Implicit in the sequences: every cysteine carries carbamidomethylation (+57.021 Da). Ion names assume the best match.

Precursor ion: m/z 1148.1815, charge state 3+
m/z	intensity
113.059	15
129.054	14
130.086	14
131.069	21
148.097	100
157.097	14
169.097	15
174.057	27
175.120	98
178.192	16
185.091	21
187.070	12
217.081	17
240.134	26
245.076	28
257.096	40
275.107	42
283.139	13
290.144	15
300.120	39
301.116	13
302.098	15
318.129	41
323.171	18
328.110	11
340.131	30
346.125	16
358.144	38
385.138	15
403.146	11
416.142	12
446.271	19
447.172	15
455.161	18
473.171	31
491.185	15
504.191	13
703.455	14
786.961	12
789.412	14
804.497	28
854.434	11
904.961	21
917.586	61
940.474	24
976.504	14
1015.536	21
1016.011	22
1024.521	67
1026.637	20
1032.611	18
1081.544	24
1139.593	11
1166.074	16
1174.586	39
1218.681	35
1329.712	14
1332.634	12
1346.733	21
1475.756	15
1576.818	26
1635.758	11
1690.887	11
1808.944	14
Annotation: {"y1": 175.120, "int(PAA)": 240.134, "int(NPA)": 283.139, "y2": 290.144, "int(TTD-H2O)": 300.120, "int(NGE)": 301.116, "int(DEG)": 302.098, "int(TTD)": 318.129, "int(TDE)": 346.125, "int(TDEG)": 403.146, "y3": 446.271, "int(TTDE)": 447.172, "y5": 703.455, "y6": 804.497, "y14(2+)": 854.434, "y15(2+)": 904.961, "y7": 917.586, "y16(2+)": 940.474, "y18-NH3(2+)": 1016.011, "y18(2+)": 1024.521, "y8": 1032.611, "y19(2+)": 1081.544, "y21-NH3(2+)": 1166.074, "y21(2+)": 1174.586, "y10": 1218.681, "y11-NH3": 1329.712, "y11": 1346.733, "y12": 1475.756, "y13": 1576.818}
Ranked matches:
1. (me2)-M(ox)TTDEGTSNNGENPAATMTEQGEDITTK(me2)K(me2)DR | 90%
Modified residues: dimethylation on the N-terminus, oxidation on M1, dimethylation on K28 and dimethylation on K29; Molecular formula: C137H228N40O59S2; Precursor error: -8.3 ppm; Explained intensity: 51%; Protein: Peptidyl-prolyl cis-trans isomerase FKBP5 (Fkbp5, Q64378); Protein positions: 1-31; Taxon: Mus musculus; Order taken from the database: M1-N10, G11-E12, P14-A15, G22-E23, T27-K28

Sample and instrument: This one is from Mus musculus. Conditions of this sample: strain: C57BL/6; material: primary cortical neurons (embryonic, 7 days in vitro); medium: neurobasal medium with B27; extract: N-terminal peptide enrichment (TAILS); fraction: fraction 1. Proteins were digested with trypsin. Instrument: LTQ Orbitrap, HCD.